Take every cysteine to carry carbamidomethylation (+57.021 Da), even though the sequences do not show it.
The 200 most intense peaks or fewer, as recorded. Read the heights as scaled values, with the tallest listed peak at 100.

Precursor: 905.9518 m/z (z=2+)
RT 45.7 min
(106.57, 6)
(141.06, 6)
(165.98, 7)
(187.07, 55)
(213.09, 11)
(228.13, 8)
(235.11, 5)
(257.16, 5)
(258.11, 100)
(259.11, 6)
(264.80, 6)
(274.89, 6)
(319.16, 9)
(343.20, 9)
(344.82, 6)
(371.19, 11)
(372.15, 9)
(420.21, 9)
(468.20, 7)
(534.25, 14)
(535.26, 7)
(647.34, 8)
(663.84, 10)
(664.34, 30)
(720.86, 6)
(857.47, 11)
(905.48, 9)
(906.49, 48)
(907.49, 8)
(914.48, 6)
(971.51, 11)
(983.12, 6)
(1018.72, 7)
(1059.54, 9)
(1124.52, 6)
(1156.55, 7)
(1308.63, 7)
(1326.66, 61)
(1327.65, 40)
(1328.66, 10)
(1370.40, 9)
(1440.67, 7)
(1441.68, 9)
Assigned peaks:
319.16	y(3)+ +DGK
420.21	y(4)+ +T
534.25	y(5)+ +N
647.34	y(6)+ +L
857.47	y(8)+ +PL
914.48	y(9)+ +G
971.51	y(10)+ +G
1326.66	y(14)+
663.84	y(14)++
720.86	y(15)++ +N
187.07	b(2)+ +DA
258.11	b(3)+ +A
371.19	b(4)+ +I
343.20	a(4)+
228.13	int IN
535.26	y(5)+ isotope
Best hit: DAAINPGNSGGPLLNTDGK, 99%
Modifications: none
Calculated mass: 1809.8857 Da
Mass error: +1.8 ppm
Cleavages seen: 11 of 18
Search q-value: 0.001
Order not shown by the fragments: D1-A2, P6-S9, P12-L13, D17-K19

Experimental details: Organism(s): Bacillus amyloliquefaciens. Experimental condition: strain: Ba168 (CGMCC 6462); material: culture supernatant proteins; medium: inorganic nitrogen medium (glucose, ammonium sulfate); time: 72 h; extract: ammonium sulfate precipitate, tryptic digest. Proteins were cut into peptides with trypsin. MS used: Q Exactive.